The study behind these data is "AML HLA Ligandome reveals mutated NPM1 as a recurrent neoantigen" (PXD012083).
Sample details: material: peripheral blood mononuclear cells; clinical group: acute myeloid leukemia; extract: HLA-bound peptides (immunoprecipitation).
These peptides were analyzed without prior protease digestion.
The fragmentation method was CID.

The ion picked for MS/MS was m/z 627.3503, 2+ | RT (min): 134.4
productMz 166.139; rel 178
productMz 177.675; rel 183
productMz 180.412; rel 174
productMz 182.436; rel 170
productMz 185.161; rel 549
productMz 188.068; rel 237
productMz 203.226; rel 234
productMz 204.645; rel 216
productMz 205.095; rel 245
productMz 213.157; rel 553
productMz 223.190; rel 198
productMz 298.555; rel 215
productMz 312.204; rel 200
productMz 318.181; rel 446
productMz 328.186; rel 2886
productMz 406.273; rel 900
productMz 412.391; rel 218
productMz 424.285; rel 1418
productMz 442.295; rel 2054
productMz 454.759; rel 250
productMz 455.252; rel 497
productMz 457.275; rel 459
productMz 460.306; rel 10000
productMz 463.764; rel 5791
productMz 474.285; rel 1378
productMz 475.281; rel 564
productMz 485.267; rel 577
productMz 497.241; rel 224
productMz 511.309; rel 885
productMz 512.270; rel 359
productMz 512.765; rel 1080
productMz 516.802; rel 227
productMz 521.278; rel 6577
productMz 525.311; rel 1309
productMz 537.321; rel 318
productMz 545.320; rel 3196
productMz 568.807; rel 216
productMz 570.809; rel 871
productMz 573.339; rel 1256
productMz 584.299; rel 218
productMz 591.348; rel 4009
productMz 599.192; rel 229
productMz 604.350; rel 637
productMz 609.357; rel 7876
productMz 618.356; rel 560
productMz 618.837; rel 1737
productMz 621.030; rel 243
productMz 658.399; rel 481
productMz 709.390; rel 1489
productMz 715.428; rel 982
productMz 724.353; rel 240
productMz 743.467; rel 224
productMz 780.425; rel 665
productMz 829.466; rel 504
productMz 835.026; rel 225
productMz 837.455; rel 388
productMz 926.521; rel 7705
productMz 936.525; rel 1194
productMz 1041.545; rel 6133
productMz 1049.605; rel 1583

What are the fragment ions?
m/z 205.10: y1 +W
m/z 318.18: y2 +L
m/z 474.29: y3 +R
m/z 545.32: y4 +A
m/z 658.40: y5 +L
m/z 715.43: y6 +G
m/z 829.47: y7 +N
m/z 926.52: y8 +P
m/z 463.76: y8²⁺
m/z 1041.55: y9 +D
m/z 521.28: y9²⁺
m/z 570.81: y10²⁺ +V
m/z 213.16: b2 +IV
m/z 328.19: b3 +D
m/z 709.39: b7
m/z 780.43: b8 +A
m/z 936.53: b9 +R
m/z 1049.61: b10 +L
m/z 525.31: b10²⁺
m/z 455.25: y8-NH3²⁺
m/z 512.27: y9-H2O²⁺
m/z 512.77: y9-NH3²⁺
m/z 516.80: b10-NH3²⁺
m/z 618.36: precursor-H2O²⁺
m/z 618.84: precursor-NH3²⁺

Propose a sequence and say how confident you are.
IVDPNGLARLW
Match confidence: confident, 99%